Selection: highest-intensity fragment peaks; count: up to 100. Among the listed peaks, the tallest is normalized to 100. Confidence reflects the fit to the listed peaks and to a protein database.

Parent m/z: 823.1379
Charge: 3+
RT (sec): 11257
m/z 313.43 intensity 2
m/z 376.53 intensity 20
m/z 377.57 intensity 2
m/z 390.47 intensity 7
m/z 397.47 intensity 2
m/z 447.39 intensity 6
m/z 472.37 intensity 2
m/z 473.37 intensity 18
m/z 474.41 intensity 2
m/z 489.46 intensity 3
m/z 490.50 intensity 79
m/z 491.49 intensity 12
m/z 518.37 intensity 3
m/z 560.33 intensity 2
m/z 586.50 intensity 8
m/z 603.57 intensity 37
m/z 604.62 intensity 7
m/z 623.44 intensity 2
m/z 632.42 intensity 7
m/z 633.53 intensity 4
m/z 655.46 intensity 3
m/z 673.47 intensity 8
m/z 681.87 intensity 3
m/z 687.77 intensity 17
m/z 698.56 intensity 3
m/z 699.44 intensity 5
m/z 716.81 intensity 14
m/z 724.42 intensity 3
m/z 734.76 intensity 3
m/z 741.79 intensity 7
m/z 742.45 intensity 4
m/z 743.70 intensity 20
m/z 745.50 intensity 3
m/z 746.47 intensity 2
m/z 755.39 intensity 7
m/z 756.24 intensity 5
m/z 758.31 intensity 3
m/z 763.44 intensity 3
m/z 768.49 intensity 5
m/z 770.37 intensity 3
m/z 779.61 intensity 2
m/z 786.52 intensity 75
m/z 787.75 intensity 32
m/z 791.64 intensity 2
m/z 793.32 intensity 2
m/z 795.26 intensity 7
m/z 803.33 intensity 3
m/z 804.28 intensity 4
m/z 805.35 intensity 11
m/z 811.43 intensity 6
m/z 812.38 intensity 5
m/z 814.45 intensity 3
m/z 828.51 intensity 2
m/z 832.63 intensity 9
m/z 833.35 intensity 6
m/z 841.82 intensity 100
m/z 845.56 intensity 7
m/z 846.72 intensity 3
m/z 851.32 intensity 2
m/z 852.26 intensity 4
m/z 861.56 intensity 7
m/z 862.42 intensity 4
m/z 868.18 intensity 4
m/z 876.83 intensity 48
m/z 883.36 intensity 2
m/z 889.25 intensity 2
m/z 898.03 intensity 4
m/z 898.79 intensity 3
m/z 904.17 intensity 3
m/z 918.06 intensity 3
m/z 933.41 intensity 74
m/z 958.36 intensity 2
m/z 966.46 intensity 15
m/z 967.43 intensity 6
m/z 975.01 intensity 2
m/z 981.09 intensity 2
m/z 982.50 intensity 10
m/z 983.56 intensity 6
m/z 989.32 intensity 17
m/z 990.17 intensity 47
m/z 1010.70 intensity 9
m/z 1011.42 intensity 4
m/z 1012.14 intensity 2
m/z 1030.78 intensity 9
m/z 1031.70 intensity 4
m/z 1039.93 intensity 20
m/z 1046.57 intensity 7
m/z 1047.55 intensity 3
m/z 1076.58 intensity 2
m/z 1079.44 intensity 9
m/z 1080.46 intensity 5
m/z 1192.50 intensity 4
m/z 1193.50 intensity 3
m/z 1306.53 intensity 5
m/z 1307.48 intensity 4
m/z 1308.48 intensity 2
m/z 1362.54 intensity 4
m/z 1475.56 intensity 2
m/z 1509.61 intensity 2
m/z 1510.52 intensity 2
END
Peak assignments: y1 +K(tmt) 376.53 | y2 +N 490.50 | y3 +L 603.57 | y4 +L 716.81 | y5 +E 845.56 | y11 2+ 743.70 | y12 2+ +V 793.32 | y13 2+ +P 841.82 | b3 +LLY 390.47 | b6 +PAD 673.47 | b7 +I 786.52 | b16 2+ 876.83 | b17 2+ +L 933.41 | y2-NH3 473.37 | y3-NH3 586.50 | y13-H2O 2+ 832.63 | y17-H2O 2+ 1030.78 | b6-H2O 655.46 | y16-H2O 2+ or b9 982.50 | y17 2+ or b10 1039.93 | y1 iso1 377.57 | y2-NH3 iso1 474.41 | y2 iso1 491.49 | y3 iso1 604.62 | y5 iso1 846.72
Top hit: LLYPADIPVGNDQLLELLNK(tmt), 99%
Modifications: a TMT 6/10/11-plex tag on K20 | Chemical formula: C111[13C]4H188N25[15N]O33 | Theoretical neutral mass: 2466.3937 Da | Precursor error: -0.7 ppm | Measured neutral mass: 2466.392 Da | Residues the ladder does not order: L1-Y3, P4-D6, G10-L15

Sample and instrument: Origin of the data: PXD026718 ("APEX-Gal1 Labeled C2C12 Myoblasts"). The sample was taken from Mus musculus. Recorded for this sample: strain: C2C12; material: myoblast cells; treatment: APEX-galectin-1 proximity labeling; extract: streptavidin enrichment of biotinylated proteins. Proteolysis: trypsin. The mass spectrometer used was Orbitrap Fusion, with CID as the fragmentation method. The fragment scans are low resolution (about ±0.5 m/z).